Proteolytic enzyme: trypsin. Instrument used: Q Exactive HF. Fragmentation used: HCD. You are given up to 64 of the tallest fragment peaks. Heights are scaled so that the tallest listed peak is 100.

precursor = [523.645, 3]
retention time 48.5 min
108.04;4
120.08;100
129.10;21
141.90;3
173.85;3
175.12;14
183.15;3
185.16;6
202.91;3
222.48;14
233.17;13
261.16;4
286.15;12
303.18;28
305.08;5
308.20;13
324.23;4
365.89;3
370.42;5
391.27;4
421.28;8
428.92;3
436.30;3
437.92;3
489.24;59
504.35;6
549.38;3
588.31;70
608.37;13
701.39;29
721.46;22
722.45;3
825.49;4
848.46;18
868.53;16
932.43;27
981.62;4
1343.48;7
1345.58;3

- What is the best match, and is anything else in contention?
  - ATKPPLLFLVGEQR: secure, 99%

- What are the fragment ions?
  120.08: imm. F, 175.12: y1, 233.17: LF-CO internal, 261.16: LF internal, 286.15: y2-NH3, 303.18: y2, 308.20: PPL internal, 324.23: PLL internal, 421.28: PPLL internal, 436.30: KPPL internal, 489.24: y4, 588.31: y5, 608.37: b6, 701.39: y6, 721.46: b7, 848.46: y7, 868.53: b8, 981.62: b9

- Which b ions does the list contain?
  b6, b7, b8 and b9.

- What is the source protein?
  Tetrapyrrole biosynthesis uroporphyrinogen III synthase domain-containing protein (SMACR_03490, A0A8S8ZJ85), residues 154 to 167.

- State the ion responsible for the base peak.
  m/z 120.08 = imm. F; the immonium ion of phenylalanine.

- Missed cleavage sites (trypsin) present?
  No, none.